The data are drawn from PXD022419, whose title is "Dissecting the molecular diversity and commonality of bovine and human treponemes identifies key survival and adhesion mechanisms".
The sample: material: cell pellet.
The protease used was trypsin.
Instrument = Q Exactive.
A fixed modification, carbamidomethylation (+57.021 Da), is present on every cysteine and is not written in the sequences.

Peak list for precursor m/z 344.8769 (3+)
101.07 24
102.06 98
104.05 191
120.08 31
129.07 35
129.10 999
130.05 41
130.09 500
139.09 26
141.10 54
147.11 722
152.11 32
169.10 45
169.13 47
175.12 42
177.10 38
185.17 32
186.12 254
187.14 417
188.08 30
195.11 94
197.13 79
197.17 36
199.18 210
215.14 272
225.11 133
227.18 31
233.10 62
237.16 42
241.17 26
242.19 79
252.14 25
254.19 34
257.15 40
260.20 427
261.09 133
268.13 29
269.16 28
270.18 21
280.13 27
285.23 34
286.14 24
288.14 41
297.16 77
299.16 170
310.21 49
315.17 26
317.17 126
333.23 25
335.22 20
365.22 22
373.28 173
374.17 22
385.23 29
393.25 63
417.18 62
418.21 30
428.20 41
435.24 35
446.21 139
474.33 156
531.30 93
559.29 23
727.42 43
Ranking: {"GKMELTLIK": "confident, 99%"}
Modified residues: none
Chemical formula: C46H85N11O13S
Calculated monoisotopic mass: 1031.6049 Da
Precursor error: +3.8 ppm
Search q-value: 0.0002
Observed mass: 1031.609 Da
Order taken from the database: G1-K2
What each peak is:
ion	m/z
y1-H2O	129.10
y1	147.11
y1-NH3	130.09
y2	260.20
y3^2	187.14
int LT	215.14
b2	186.12
int LI-CO	199.18
imm(M)	104.05
y3	373.28
b3-H2O	299.16
y4	474.33
b4	446.21
int ME	261.09
b3	317.17
imm(E)	102.06
a5	531.30
int LT-H2O	197.13
y2-H2O	242.19
int ME-CO	233.10
b2-NH3	169.10
b4-H2O	428.20
int LI	227.18
a4	418.21
b5	559.29
int MEL	374.17